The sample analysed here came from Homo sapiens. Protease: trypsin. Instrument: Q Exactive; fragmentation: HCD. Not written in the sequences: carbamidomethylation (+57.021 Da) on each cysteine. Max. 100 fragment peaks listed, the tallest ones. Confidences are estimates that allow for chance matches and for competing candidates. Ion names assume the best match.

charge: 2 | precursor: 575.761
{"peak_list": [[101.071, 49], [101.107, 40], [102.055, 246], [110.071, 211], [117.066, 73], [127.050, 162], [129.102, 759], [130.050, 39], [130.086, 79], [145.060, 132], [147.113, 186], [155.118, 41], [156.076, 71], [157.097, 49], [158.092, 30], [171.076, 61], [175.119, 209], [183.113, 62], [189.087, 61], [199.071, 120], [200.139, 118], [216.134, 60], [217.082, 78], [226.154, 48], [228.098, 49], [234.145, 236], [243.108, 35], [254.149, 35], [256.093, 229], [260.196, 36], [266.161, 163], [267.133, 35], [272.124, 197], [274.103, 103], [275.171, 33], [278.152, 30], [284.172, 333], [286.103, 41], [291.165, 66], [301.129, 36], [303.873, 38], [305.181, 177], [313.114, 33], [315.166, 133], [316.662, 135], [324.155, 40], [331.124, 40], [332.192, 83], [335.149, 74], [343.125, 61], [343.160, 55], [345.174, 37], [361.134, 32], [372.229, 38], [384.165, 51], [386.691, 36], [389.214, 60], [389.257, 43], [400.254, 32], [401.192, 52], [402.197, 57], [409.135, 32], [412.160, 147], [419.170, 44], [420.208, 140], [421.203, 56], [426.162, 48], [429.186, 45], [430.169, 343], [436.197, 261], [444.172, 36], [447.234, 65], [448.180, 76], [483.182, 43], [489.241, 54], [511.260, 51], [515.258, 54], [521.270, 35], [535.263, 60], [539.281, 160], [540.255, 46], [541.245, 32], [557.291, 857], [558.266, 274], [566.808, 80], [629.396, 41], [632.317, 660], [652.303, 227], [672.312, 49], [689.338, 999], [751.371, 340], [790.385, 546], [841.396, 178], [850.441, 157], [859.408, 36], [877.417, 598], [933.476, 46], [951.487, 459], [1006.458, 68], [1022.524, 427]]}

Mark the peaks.
- imm(E), 102.055
- a2, 117.066
- b2-H2O, 127.050
- b2, 145.060
- y1-NH3, 158.092
- y1, 175.119
- internal GPV, 254.149
- b3-H2O, 256.093
- b3, 274.103
- y5^2, 316.662
- y2, 335.149
- b4-H2O, 343.125
- internal STGP, 343.160
- y6^2, 345.174
- b4, 361.134
- y7-H2O^2, 386.691
- y3-NH3, 419.170
- y3, 436.197
- b5-H2O, 444.172
- y4, 535.263
- y5, 632.317
- y6-NH3, 672.312
- y6, 689.338
- y7, 790.385
- y8-H2O, 859.408
- y8, 877.417
- y9, 1006.458

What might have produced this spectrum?
GSESTGPVTCR
Estimated probability: 99%

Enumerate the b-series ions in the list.
b2, b3 and b4.